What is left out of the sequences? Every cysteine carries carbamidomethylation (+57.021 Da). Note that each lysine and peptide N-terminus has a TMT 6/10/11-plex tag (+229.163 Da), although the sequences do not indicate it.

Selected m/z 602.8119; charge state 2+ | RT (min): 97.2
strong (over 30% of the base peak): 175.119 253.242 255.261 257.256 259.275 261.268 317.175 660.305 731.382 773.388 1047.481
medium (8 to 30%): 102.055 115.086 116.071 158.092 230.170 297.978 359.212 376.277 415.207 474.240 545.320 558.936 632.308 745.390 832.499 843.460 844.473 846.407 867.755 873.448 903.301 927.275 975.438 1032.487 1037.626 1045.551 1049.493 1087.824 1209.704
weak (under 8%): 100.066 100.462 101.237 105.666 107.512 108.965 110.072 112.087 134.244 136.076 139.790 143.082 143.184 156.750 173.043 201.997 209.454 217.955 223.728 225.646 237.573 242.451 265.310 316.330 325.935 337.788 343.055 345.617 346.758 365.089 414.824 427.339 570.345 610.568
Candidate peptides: {"EDGELWAR": "95%"}
Calculated mass: 1203.6087 Da
Precursor mass error: +0.5 ppm
Explained intensity: 26%
Bonds covered: 5 of 7
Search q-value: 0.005
Order taken from the database: G3-E4, W6-A7
Peak identities: 175.119 -> y1, 773.388 -> b5, 660.305 -> b4, 731.382 -> y6, 230.170 -> tag ion, 632.308 -> a4, 474.240 -> b2, 846.407 -> y7, 158.092 -> y1-NH3, 415.207 -> y3-NH3, 545.320 -> y4, 359.212 -> b1, 102.055 -> immonium E, 745.390 -> a5, 112.087 -> immonium R-NH3

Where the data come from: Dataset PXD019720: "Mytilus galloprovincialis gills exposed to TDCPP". The sample originates from Mytilus galloprovincialis. Sample details: run type: fraction series; material: gills; mixed conditions: control, solvent control (acetone) and TDCPP 10 µg/L at 7 and 28 days; extract: high pH reversed-phase peptide fraction; fraction: fraction 1. Digestion: trypsin. The data come from LTQ Orbitrap Elite.